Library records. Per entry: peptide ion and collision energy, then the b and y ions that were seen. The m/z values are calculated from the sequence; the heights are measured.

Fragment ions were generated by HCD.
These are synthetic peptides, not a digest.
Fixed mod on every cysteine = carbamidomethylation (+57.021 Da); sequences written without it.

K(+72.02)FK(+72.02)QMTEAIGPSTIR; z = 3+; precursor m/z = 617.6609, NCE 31
175.119 | 16 "y1"
274.658 | 1 "b3++"
287.171 | 30 "y5++"
288.203 | 7 "y2"
315.682 | 2 "y6++"
338.687 | 1 "b4++"
348.192 | 7 "b2"
372.224 | 5 "y7++"
389.251 | 4 "y3"
404.207 | 6 "b5++"
407.743 | 2 "y8++"
454.731 | 8 "b6++"
476.283 | 20 "y4"
519.252 | 7 "b7++"
522.788 | 3 "y10++"
548.308 | 12 "b3"
554.771 | 4 "b8++"
573.336 | 56 "y5"
588.308 | 1 "y11++"
630.357 | 100 "y6"
639.824 | 1 "b10++"
652.337 | 1 "y12++"
676.366 | 17 "b4"
743.441 | 18 "y7"
807.407 | 14 "b5"
814.478 | 16 "y8"
908.455 | 4 "b6"
943.521 | 8 "y9"
1037.497 | 4 "b7"
1044.568 | 3 "y10"
1108.534 | 7 "b8"
1175.609 | 1 "y11"
1278.640 | 1 "b10"

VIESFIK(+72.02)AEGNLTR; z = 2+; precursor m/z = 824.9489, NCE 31
175.119 | 72 "y1"
213.160 | 63 "b2"
276.167 | 29 "y2"
389.251 | 6 "y3"
429.234 | 15 "b4"
445.255 | 3 "b7++"
503.294 | 6 "y4"
537.301 | 14 "y9++"
560.315 | 32 "y5"
576.303 | 23 "b5"
610.835 | 5 "y10++"
689.358 | 50 "y6"
737.893 | 5 "b13++"
760.395 | 71 "y7"
960.511 | 100 "y8"
1073.595 | 54 "y9"
1146.604 | 14 "b10"
1220.663 | 11 "y10"
1307.695 | 26 "y11"
1373.731 | 3 "b12"
1436.738 | 15 "y12"

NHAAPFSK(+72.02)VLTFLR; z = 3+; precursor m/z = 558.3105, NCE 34
175.119 | 24 "y1"
246.122 | 4 "b5++"
252.109 | 17 "b2"
288.203 | 8 "y2"
323.146 | 28 "b3"
394.183 | 70 "b4"
435.271 | 19 "y3"
463.230 | 3 "b8++"
491.236 | 5 "b5"
536.319 | 58 "y4"
638.305 | 18 "b6"
649.403 | 100 "y5"
725.337 | 11 "b7"
748.472 | 59 "y6"
925.453 | 15 "b8"
948.588 | 11 "y7"
1024.521 | 6 "b9"
1035.620 | 9 "y8"
1182.688 | 2 "y9"

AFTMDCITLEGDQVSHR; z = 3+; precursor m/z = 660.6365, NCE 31
156.593 | 3 "y2++"
175.119 | 43 "y1"
200.109 | 1 "y3++"
219.113 | 66 "b2"
312.178 | 16 "y2"
313.672 | 1 "y5++"
320.160 | 29 "b3"
371.186 | 1 "y6++"
399.210 | 55 "y3"
399.696 | 7 "y7++"
464.218 | 10 "y8++"
498.278 | 21 "y4"
520.760 | 13 "y9++"
571.283 | 18 "y10++"
626.337 | 30 "y5"
627.826 | 7 "y11++"
707.841 | 14 "y12++"
726.259 | 1 "b6"
741.364 | 17 "y6"
765.354 | 36 "y13++"
798.385 | 100 "y7"
830.875 | 12 "y14++"
881.398 | 32 "y15++"
927.428 | 85 "y8"
940.390 | 2 "b8"
954.933 | 2 "y16++"
1040.512 | 45 "y9"
1141.560 | 68 "y10"
1254.644 | 11 "y11"
1414.674 | 3 "y12"
1529.701 | 5 "y13"
1668.724 | 1 "b15"

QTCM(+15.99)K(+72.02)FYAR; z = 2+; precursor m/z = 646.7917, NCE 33
175.119 | 57 "y1"
230.114 | 10 "b2"
246.156 | 46 "y2"
378.706 | 2 "y5++"
409.219 | 90 "y3"
452.223 | 4 "y6++"
556.288 | 100 "y4"
582.762 | 2 "y8++"
756.404 | 91 "y5"
903.439 | 29 "y6"

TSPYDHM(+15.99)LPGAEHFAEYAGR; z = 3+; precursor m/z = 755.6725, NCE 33
175.119 | 13 "y1"
189.087 | 13 "b2"
232.140 | 5 "y2"
286.140 | 3 "b3"
303.178 | 6 "y3"
466.241 | 23 "y4"
475.728 | 32 "y8++"
540.249 | 4 "y9++"
558.245 | 2 "b10++"
564.230 | 2 "b5"
575.767 | 2 "y10++"
595.283 | 24 "y5"
604.278 | 8 "y11++"
652.805 | 60 "y12++"
658.285 | 2 "b12++"
666.321 | 100 "y6"
709.347 | 22 "y13++"
726.814 | 3 "b13++"
782.864 | 4 "y14++"
813.389 | 98 "y7"
848.324 | 6 "b7"
851.394 | 11 "y15++"
900.388 | 2 "b16++"
908.907 | 7 "y16++"
950.448 | 28 "y8"
961.408 | 11 "b8"
981.920 | 2 "b17++"
990.439 | 2 "y17++"
1038.965 | 7 "y18++"
1079.490 | 11 "y9"
1150.528 | 3 "y10"
1186.520 | 3 "b11"
1207.549 | 9 "y11"
1304.602 | 55 "y12"
1315.562 | 10 "b12"
1417.686 | 10 "y13"

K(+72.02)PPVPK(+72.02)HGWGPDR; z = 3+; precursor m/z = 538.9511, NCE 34
175.119 | 19 "y1"
298.176 | 22 "b2"
387.199 | 3 "y3"
395.229 | 4 "b3"
396.237 | 1 "b6++"
412.694 | 12 "y7++"
444.220 | 16 "y4"
464.766 | 1 "b7++"
493.277 | 1 "b8++"
494.297 | 9 "b4"
512.752 | 5 "y8++"
561.278 | 100 "y9++"
591.350 | 3 "b5"
610.812 | 9 "y10++"
630.299 | 11 "y5"
659.339 | 18 "y11++"
687.321 | 37 "y6"
707.865 | 29 "y12++"
791.466 | 2 "b6"
824.380 | 31 "y7"
1024.496 | 6 "y8"
1121.549 | 52 "y9"
1220.617 | 2 "y10"
1317.670 | 2 "y11"

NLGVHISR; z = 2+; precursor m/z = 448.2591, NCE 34
175.119 | 21 "y1"
228.134 | 28 "b2"
256.651 | 33 "y4++"
262.151 | 11 "y2"
285.156 | 13 "b3"
306.185 | 4 "y5++"
334.696 | 13 "y6++"
361.203 | 2 "b7++"
375.235 | 24 "y3"
384.224 | 1 "b4"
391.238 | 9 "y7++"
512.294 | 49 "y4"
521.283 | 2 "b5"
611.362 | 15 "y5"
668.384 | 100 "y6"
781.468 | 5 "y7"

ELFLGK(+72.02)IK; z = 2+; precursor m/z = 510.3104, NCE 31
147.113 | 24 "y1"
243.134 | 31 "b2"
260.197 | 23 "y2"
315.713 | 3 "y5++"
389.247 | 5 "y6++"
390.202 | 7 "b3"
460.313 | 8 "y3"
503.286 | 1 "b4"
517.334 | 100 "y4"
630.419 | 55 "y5"
760.424 | 1 "b6"
777.487 | 50 "y6"
890.571 | 2 "y7"

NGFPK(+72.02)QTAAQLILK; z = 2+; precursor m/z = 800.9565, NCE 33
147.113 | 23 "y1"
260.197 | 34 "y2"
373.281 | 9 "y3"
486.365 | 10 "y4"
593.364 | 8 "y10++"
614.424 | 4 "y5"
641.890 | 100 "y11++"
685.461 | 13 "y6"
715.424 | 5 "y12++"
756.498 | 17 "y7"
857.545 | 36 "y8"
985.604 | 40 "y9"
987.489 | 2 "b9"
1185.720 | 15 "y10"
1282.773 | 26 "y11"

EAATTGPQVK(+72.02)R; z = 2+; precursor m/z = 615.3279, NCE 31
175.119 | 34 "y1"
201.087 | 35 "b2"
272.124 | 17 "b3"
350.211 | 22 "y5++"
373.172 | 8 "b4"
375.235 | 21 "y2"
378.722 | 12 "y6++"
429.246 | 15 "y7++"
474.219 | 2 "b5"
474.303 | 14 "y3"
479.769 | 3 "y8++"
515.288 | 2 "y9++"
531.241 | 2 "b6"
602.362 | 4 "y4"
699.415 | 59 "y5"
756.352 | 1 "b8"
756.436 | 100 "y6"
855.421 | 1 "b9"
857.484 | 67 "y7"
958.532 | 36 "y8"
1029.569 | 20 "y9"
1100.606 | 1 "y10"

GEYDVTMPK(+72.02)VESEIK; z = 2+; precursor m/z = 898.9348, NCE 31
147.113 | 17 "y1"
187.071 | 62 "b2"
260.197 | 7 "y2"
350.135 | 15 "b3"
389.239 | 2 "y3"
465.162 | 24 "b4"
476.271 | 14 "y4"
501.279 | 13 "y8++"
564.230 | 10 "b5"
605.314 | 33 "y5"
617.323 | 37 "y10++"
665.278 | 5 "b6"
704.383 | 11 "y6"
769.340 | 2 "b13++"
796.318 | 4 "b7"
805.903 | 5 "y13++"
904.499 | 4 "y7"
1001.551 | 100 "y8"
1093.487 | 4 "b9"
1132.592 | 30 "y9"
1233.640 | 50 "y10"
1332.708 | 5 "y11"
1447.735 | 4 "y12"

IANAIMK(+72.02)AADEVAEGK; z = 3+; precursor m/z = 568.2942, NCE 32
147.113 | 46 "y1"
185.128 | 100 "b2"
204.134 | 61 "y2"
252.145 | 5 "y5++"
299.171 | 62 "b3"
333.177 | 43 "y3"
370.208 | 86 "b4"
404.214 | 83 "y4"
407.728 | 15 "b7++"
443.247 | 7 "b8++"
483.293 | 81 "b5"
503.282 | 65 "y5"
536.279 | 3 "b10++"
545.275 | 9 "y10++"
614.333 | 45 "b6"
632.325 | 38 "y6"
667.337 | 2 "y12++"
747.352 | 80 "y7"
750.374 | 5 "b14++"
778.885 | 1 "b15++"
814.449 | 22 "b7"
818.389 | 95 "y8"
885.486 | 5 "b8"
889.426 | 60 "y9"
1071.550 | 2 "b10"
1089.542 | 29 "y10"
1200.593 | 2 "b11"
1220.583 | 11 "y11"

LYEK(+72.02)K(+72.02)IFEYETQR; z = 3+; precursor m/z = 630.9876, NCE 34
175.119 | 81 "y1"
277.155 | 11 "b2"
303.178 | 4 "y2"
348.669 | 3 "y5++"
403.718 | 6 "b5++"
404.225 | 36 "y3"
406.197 | 5 "b3"
533.268 | 40 "y4"
543.267 | 2 "y8++"
606.313 | 25 "b4"
696.331 | 100 "y5"
743.383 | 2 "y10++"
806.429 | 28 "b5"
825.374 | 60 "y6"
858.922 | 4 "b12++"
919.513 | 13 "b6"
972.442 | 59 "y7"
1066.582 | 2 "b7"
1085.526 | 8 "y8"
1285.642 | 2 "y9"